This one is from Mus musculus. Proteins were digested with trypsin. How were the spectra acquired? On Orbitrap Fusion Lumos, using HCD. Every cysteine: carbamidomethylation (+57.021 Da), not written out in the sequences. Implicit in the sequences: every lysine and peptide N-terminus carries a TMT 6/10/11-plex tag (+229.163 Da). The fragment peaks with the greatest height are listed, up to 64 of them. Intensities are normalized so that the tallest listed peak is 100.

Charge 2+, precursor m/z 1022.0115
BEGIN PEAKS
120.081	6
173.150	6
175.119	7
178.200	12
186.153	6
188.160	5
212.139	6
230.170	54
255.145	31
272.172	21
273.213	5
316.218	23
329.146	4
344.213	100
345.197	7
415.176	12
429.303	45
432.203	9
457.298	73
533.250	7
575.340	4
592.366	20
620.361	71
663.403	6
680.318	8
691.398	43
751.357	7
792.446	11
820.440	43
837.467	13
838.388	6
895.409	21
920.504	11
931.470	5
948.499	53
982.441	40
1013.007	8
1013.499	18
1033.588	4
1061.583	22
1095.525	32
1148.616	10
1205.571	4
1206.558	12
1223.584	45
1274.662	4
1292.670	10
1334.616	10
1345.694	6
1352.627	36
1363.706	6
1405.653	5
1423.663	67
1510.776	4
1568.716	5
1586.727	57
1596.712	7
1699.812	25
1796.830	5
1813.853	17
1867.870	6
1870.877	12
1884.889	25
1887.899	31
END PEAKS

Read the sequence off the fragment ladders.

Given a precursor m/z of 1022.0115 and a charge of 2+, the neutral mass equals 2042.008 Da.

From a start of water plus a proton (19.018), the y ions read from the C-terminal end:
y1 175.119: +156.101 = R
y2 272.172: +97.053 = P
y3 432.203: +160.031 = C(+57.02)
y4 533.250: +101.047 = T
y5 680.318: +147.068 = F
y6 751.357: +71.039 = A
y7 838.388: +87.031 = S
y8 895.409: +57.021 = G
y9 982.441: +87.032 = S
y10 1095.525: +113.084 = L/I
y11 1223.584: +128.059 = Q
y12 1352.627: +129.043 = E
y13 1423.663: +71.036 = A
y14 1586.727: +163.064 = Y
y15 1699.812: +113.085 = L/I
Delta mass, final y ion to intact peptide (MH+): 343.20 = N with the terminal +229.16

b-ion series, N-terminus onward, starting at 1.007 (a proton):
b1 344.213: +343.206 = N with the terminal +229.16
b2 457.298: +113.085 = L/I
b3 620.361: +163.063 = Y
b4 691.398: +71.037 = A
b5 820.440: +129.042 = E
b6 948.499: +128.059 = Q
b7 1061.583: +113.084 = L/I
b8 1148.616: +87.033 = S
b10 1292.670: +144.054 = a gap that fits G + S (order open)
b11 1363.706: +71.036 = A
b12 1510.776: +147.070 = F

The matched peptide is NLYAEQLSGSAFTCPR, calculated mass 2042.009 Da. The mass differences alone cannot distinguish L from I.

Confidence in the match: 0.99
Annotated peaks: 120.081 -> Imm-F | 175.119 -> y1 | 230.170 -> intact tag | 255.145 -> y2-NH3 | 272.172 -> y2 | 316.218 -> a1 | 329.146 -> internal AEQ | 344.213 -> b1 | 415.176 -> y3-NH3 | 429.303 -> a2 | 432.203 -> y3 | 457.298 -> b2 | 533.250 -> y4 | 592.366 -> a3 | 620.361 -> b3 | 663.403 -> a4 | 680.318 -> y5 | 691.398 -> b4 | 751.357 -> y6 | 792.446 -> a5 | 820.440 -> b5 | 838.388 -> y7 | 895.409 -> y8 | 920.504 -> a6 | 931.470 -> b6-NH3 | 948.499 -> b6 | 982.441 -> y9 | 1013.007 -> parent-H2O++ | 1013.499 -> parent-NH3++ | 1033.588 -> a7 | 1061.583 -> b7 | 1095.525 -> y10 | 1148.616 -> b8 | 1205.571 -> y11-H2O | 1206.558 -> y11-NH3 | 1223.584 -> y11 | 1274.662 -> b10-H2O | 1292.670 -> b10 | 1334.616 -> y12-H2O | 1345.694 -> b11-H2O | 1352.627 -> y12 | 1363.706 -> b11 | 1405.653 -> y13-H2O | 1423.663 -> y13 | 1510.776 -> b12 | 1568.716 -> y14-H2O | 1586.727 -> y14 | 1699.812 -> y15